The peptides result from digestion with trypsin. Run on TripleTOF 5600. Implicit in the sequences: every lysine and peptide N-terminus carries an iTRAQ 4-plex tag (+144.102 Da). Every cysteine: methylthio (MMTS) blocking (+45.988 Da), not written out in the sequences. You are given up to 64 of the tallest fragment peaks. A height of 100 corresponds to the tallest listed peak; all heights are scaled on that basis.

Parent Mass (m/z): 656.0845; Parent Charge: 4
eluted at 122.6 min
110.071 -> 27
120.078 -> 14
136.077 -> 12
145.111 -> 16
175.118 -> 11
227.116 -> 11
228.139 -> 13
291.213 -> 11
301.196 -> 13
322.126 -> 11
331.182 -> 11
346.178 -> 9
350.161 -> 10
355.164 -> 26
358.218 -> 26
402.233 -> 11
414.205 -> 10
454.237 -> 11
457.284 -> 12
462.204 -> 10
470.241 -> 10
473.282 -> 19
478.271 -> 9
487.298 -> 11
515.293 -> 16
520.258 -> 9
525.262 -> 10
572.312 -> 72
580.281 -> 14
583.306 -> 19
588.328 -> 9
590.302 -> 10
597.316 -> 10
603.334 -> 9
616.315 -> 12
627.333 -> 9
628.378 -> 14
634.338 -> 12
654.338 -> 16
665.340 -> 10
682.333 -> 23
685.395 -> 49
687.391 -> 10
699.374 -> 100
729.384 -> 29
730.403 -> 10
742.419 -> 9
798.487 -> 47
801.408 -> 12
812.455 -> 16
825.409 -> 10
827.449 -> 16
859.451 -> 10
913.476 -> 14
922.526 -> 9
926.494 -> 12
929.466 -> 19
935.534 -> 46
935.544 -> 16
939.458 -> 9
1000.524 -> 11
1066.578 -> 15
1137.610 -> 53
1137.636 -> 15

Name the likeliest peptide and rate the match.
AAAVDIIHMAPMQGASTIPEQVAR
Confidence: 99%

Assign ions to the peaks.
110.07: immonium H
175.12: y1
358.22: b3
457.28: b4
473.28: y4
525.26: int(PEQVA)
572.31: b5
685.40: b6
699.37: y6
798.49: b7
812.46: y7
935.54: b8
1000.52: y9
1066.58: b9
1137.61: b10